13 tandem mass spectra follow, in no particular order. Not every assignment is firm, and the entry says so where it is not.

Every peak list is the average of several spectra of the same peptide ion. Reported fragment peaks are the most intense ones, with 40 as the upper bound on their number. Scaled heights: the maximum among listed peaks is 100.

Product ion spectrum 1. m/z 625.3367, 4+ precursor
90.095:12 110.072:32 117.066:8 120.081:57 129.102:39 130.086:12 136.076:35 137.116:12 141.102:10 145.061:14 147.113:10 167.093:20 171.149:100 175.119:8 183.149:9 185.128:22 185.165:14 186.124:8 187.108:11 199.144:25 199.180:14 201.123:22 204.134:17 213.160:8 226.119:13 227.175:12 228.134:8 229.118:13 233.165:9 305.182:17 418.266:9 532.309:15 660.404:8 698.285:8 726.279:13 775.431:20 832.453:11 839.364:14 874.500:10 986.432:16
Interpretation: VVS[Carbamidomethyl]GGTDNHLFLVDLVDKNLTGK (prob. 90%)
Assigned peaks: 171.149 -> a(2), 120.081 -> Imm-F, 129.102 -> y(1)-H2O, 110.072 -> Imm-H, 199.144 -> b(2), 201.123 -> y(4)-NH3++, 775.431 -> y(7), 204.134 -> y(2), 305.182 -> y(3), 532.309 -> y(5), 185.165 -> internal LV-CO, 229.118 -> internal DL, 130.086 -> y(1)-NH3, 187.108 -> y(2)-NH3, 874.500 -> y(8), 147.113 -> y(1), 418.266 -> y(4), 660.404 -> y(6), 228.134 -> internal NL, 186.124 -> y(2)-H2O, 213.160 -> internal LV

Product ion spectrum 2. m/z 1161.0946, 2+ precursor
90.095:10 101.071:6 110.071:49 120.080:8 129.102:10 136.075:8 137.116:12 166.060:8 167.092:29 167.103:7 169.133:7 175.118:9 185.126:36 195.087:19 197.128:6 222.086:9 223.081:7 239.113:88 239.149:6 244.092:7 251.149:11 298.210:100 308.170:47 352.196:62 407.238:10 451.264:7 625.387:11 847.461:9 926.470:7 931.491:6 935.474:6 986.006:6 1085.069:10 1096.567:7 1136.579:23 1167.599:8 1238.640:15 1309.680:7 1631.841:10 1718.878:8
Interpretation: THLVSPAM[Carbamidomethyl]AAAAAVTGHFADIR[Carbamidomethyl] (prob. 35%); else THLVSPAMAAAAAVTGH[Carbamidomethyl]FADIR[Carbamidomethyl] (prob. 20%); else anything else (prob. 45%)
Localization is not certain.
Assigned peaks, taking the likeliest candidate: 239.113 -> b(2), 352.196 -> b(3), 110.071 -> Imm-H, 120.080 -> Imm-F, 451.264 -> b(4), 931.491 -> b(19)++

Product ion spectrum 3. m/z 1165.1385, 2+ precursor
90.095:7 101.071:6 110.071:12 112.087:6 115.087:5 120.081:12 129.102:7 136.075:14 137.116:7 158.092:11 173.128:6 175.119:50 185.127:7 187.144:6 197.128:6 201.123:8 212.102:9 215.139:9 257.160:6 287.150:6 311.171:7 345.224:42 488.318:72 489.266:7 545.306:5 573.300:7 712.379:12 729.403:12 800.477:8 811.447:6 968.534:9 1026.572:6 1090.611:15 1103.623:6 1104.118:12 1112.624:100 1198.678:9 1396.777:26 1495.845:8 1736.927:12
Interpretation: LTGM[Carbamidomethyl]AFRVPTPNVSVVDLTVR (prob. 85%); else anything else (prob. 15%)
Assigned peaks: 488.318 -> y(4), 175.119 -> y(1), 1396.777 -> y(13), 120.081 -> Imm-F, 712.379 -> b(13)-H2O++, 158.092 -> y(1)-NH3, 215.139 -> b(2), 1198.678 -> y(11), 1495.845 -> y(14), 311.171 -> internal PNV, 197.128 -> b(2)-H2O, 112.087 -> Imm-R-NH3, 257.160 -> y(2)-NH3, 187.144 -> a(2)

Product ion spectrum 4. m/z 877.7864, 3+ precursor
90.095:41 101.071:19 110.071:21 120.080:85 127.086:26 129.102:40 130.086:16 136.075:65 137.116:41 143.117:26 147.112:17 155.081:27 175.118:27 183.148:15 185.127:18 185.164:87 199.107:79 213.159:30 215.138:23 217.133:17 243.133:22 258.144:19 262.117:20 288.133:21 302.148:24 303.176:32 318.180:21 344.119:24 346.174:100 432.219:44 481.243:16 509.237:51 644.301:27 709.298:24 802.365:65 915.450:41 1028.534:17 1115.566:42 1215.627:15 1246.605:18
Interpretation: VINDNFGIIEGLMTTVH[Carbamidomethyl]ATTATQK (prob. 50%); else VINDNFGIIEGLM[Carbamidomethyl]TTVHATTATQK (prob. 5%); else anything else (prob. 45%)
Localization is not certain.
Assigned peaks, taking the likeliest candidate: 346.174 -> internal LMT, 185.164 -> a(2), 120.080 -> Imm-F, 432.219 -> internal NFGI, 1115.566 -> b(10), 129.102 -> y(1)-H2O, 213.159 -> b(2), 344.119 -> internal NDN, 302.148 -> internal GLM, 318.180 -> internal FGI, 110.071 -> Imm-H, 258.144 -> y(2)-NH3, 101.071 -> Imm-Q, 147.112 -> y(1), 130.086 -> y(1)-NH3, 1215.627 -> y(11)

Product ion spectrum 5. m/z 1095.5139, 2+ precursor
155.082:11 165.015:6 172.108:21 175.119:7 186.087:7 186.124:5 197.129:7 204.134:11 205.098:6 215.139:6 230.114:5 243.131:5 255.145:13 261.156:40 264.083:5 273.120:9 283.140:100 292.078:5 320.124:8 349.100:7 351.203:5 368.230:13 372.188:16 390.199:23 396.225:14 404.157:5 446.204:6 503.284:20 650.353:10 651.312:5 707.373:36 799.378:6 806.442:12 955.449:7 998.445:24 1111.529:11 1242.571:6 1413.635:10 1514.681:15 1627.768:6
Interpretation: SSYPGQITGNM[Dioxidation]ICVGFLEGGK (prob. 65%); else SSYPGQITGNMIC[Dioxidation]VGFLEGGK (prob. 25%)
Localization is not certain.
Assigned peaks, taking the likeliest candidate: 283.140 -> internal PGQ, 261.156 -> y(3), 707.373 -> y(7), 390.199 -> y(4), 503.284 -> y(5), 372.188 -> y(4)-H2O, 396.225 -> internal PGQI, 806.442 -> y(8), 204.134 -> y(2), 650.353 -> y(6), 273.120 -> internal TGN, 320.124 -> b(3)-H2O, 446.204 -> internal YPGQ, 186.124 -> y(2)-H2O

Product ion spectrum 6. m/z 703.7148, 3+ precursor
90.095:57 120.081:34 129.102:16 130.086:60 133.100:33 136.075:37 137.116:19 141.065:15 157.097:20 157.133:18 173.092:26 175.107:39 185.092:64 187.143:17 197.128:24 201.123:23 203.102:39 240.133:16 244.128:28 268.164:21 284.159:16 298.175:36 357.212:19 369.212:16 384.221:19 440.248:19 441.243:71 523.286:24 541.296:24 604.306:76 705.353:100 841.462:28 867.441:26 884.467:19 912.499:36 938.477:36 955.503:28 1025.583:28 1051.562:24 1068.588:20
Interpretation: TTLT[Carbamyl]AAITTVLAK[Carbamyl]TYGGAAR[Carbamyl] (prob. 60%); else VAEAVERQLAELPRAETAR (prob. 5%); else anything else (prob. 35%)
The fragments do not clearly separate these candidates.
Assigned peaks, taking the likeliest candidate: 185.092 -> b(2)-H2O, 203.102 -> b(2), 175.107 -> a(2), 136.075 -> Imm-Y, 298.175 -> b(3)-H2O

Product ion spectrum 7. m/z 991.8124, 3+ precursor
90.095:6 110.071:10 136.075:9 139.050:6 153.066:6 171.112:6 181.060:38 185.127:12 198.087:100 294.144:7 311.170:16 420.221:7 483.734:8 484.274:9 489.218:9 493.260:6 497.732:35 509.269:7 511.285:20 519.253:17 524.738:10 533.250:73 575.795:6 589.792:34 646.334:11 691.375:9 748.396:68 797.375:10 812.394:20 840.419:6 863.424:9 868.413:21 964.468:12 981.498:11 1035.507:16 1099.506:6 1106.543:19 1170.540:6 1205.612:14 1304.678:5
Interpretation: NMIT[GG]GAAQM[Oxidation]DGAILVVAATDGPMPQTR[GG] (prob. 25%); else NMIT[GG]GAAQMDGAILVVAATDGPM[Oxidation]PQTR[GG] (prob. 20%); else NM[Oxidation]IT[GG]GAAQMDGAILVVAATDGPMPQTR[GG] (prob. 15%); else QYLNMQNGANFGPWRLRNYSTWTR (prob. 15%); else anything else (prob. 25%)
Assigned peaks, taking the likeliest candidate: 1170.540 -> y(10)-NH3, 1099.506 -> y(9)-NH3

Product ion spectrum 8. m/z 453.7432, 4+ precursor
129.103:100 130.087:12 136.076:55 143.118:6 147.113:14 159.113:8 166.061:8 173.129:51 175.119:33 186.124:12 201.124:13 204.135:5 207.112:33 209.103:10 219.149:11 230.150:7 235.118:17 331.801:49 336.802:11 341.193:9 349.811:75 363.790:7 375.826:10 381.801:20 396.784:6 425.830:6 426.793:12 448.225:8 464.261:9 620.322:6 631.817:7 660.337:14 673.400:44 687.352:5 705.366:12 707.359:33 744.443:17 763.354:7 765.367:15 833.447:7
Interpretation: TKPHVNVGTIGHV[Oxidation]DHGK (prob. 90%)
Assigned peaks: 129.103 -> y(1)-H2O, 765.367 -> y(7), 147.113 -> y(1), 130.087 -> y(1)-NH3, 186.124 -> y(2)-H2O, 341.193 -> y(3), 464.261 -> b(4), 230.150 -> b(2), 204.135 -> y(2)

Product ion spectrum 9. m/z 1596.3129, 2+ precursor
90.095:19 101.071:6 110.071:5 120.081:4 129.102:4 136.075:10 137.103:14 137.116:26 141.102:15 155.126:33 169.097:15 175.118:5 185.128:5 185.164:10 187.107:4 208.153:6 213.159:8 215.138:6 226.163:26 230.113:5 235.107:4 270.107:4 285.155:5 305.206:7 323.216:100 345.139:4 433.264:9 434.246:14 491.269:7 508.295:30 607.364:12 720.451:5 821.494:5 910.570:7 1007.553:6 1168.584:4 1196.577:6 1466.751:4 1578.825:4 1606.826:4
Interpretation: VLENAEGDR[Label:13C(6)15N(4)]TTPSIIAYTQDGETLVGQPAK[Label:13C(6)15N(2)] (prob. 90%)
Assigned peaks: 323.216 -> y(3), 155.126 -> y(1), 508.295 -> y(5), 137.116 -> y(1)-H2O, 226.163 -> y(2), 141.102 -> internal PA-CO, 169.097 -> internal PA, 434.246 -> y(4)-NH3, 607.364 -> y(6), 136.075 -> Imm-Y, 185.164 -> a(2), 433.264 -> y(4)-H2O, 213.159 -> b(2), 491.269 -> y(5)-NH3, 305.206 -> y(3)-H2O, 215.138 -> internal TL, 208.153 -> y(2)-H2O, 101.071 -> Imm-Q, 1196.577 -> b(11), 1007.553 -> y(10), 185.128 -> internal IA, 285.155 -> internal VGQ, 821.494 -> y(8), 720.451 -> y(7), 230.113 -> internal TQ, 1168.584 -> a(11), 1606.826 -> b(15), 235.107 -> internal AY, 1578.825 -> a(15), 345.139 -> internal TQD

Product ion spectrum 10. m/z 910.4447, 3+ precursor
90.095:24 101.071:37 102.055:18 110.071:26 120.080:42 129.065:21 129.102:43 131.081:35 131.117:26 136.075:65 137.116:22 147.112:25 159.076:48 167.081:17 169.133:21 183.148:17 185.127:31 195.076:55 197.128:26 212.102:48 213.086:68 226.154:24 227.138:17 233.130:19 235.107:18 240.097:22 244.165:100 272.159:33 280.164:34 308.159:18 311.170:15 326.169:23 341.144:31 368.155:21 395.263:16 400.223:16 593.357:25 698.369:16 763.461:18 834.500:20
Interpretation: SALQYAAS[Carbamyl]VAGLMITTEC[Carbamidomethyl]M[Oxidation]VTDLPK (prob. 35%); else SALQYAAS[Carbamyl]VAGLM[Oxidation]ITTEC[Carbamidomethyl]MVTDLPK (prob. 25%); else anything else (prob. 40%)
Localization is not certain.
Assigned peaks, taking the likeliest candidate: 244.165 -> y(2), 136.075 -> Imm-Y, 159.076 -> b(2), 129.102 -> y(1)-H2O, 101.071 -> Imm-Q, 131.081 -> a(2), 272.159 -> b(3), 147.112 -> y(1), 226.154 -> y(2)-H2O, 326.169 -> internal DLP, 102.055 -> Imm-E, 227.138 -> y(2)-NH3

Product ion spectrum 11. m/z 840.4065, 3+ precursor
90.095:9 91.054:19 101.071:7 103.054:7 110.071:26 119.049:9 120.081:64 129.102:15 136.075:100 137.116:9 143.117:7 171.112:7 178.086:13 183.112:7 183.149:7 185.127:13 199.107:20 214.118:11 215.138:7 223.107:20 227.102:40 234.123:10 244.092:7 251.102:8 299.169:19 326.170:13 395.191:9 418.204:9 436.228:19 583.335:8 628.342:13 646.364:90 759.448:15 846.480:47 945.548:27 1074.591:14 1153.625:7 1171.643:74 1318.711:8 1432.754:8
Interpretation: YSDN[Deamidated]GSTLSAVN[Deamidated]FPEVSLPLHGGR (prob. 55%); else anything else (prob. 45%)
Assigned peaks: 136.075 -> Imm-Y, 646.364 -> y(12)-NH3++, 120.081 -> Imm-F, 110.071 -> Imm-H, 223.107 -> a(2), 326.170 -> internal PEV, 251.102 -> b(2)

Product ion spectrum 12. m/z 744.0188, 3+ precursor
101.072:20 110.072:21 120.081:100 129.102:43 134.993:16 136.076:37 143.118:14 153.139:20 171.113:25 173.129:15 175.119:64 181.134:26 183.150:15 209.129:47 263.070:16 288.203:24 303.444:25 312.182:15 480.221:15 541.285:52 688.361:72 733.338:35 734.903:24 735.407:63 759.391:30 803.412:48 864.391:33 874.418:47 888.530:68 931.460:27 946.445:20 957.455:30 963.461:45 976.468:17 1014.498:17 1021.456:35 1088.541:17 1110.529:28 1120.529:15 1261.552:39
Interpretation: KY[Acetyl]AALC[Carbamidomethyl]DVFVM[Oxidation]DAFGTAHR (prob. 99%)
Assigned peaks: 120.081 -> Imm-F, 688.361 -> y(6), 175.119 -> y(1), 541.285 -> y(5), 874.418 -> y(8), 963.461 -> b(8), 136.076 -> Imm-Y, 1021.456 -> y(9), 864.391 -> b(7), 759.391 -> y(7), 957.455 -> y(9)-CH4SO, 1110.529 -> b(9), 110.072 -> Imm-H, 946.445 -> b(8)-NH3, 263.070 -> internal M[Oxidation]D, 1120.529 -> y(10), 312.182 -> y(2)

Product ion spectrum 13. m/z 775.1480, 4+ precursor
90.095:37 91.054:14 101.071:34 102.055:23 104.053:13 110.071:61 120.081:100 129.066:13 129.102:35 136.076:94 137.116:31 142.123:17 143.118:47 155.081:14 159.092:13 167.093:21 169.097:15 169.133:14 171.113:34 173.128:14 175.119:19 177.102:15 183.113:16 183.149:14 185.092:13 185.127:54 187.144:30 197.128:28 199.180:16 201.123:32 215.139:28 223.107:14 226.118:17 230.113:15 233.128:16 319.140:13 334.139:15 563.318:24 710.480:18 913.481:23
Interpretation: LTNGFEVTSYIGGEGHNLQEH[Carbamidomethyl]SVILIR[Carbamidomethyl] (prob. 25%); else LTNGFEVTSYIGGEGH[Carbamidomethyl]NLQEHSVILIR[Carbamidomethyl] (prob. 20%); else LTNGFEVTSYIGGEGHNLQE[Carbamidomethyl]HSVILIR[Carbamidomethyl] (prob. 5%); else LTNGFEVTSYIGGE[Carbamidomethyl]GHNLQEHSVILIR[Carbamidomethyl] (prob. 5%); else anything else (prob. 45%)
Localization is not certain.
Assigned peaks, taking the likeliest candidate: 120.081 -> Imm-F, 136.076 -> Imm-Y, 110.071 -> Imm-H, 101.071 -> Imm-Q, 187.144 -> a(2), 197.128 -> b(2)-H2O, 215.139 -> b(2), 102.055 -> Imm-E, 334.139 -> internal GFE, 319.140 -> internal NGF

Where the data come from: Sample source (organism): Escherichia coli. Fragmentation was carried out by HCD.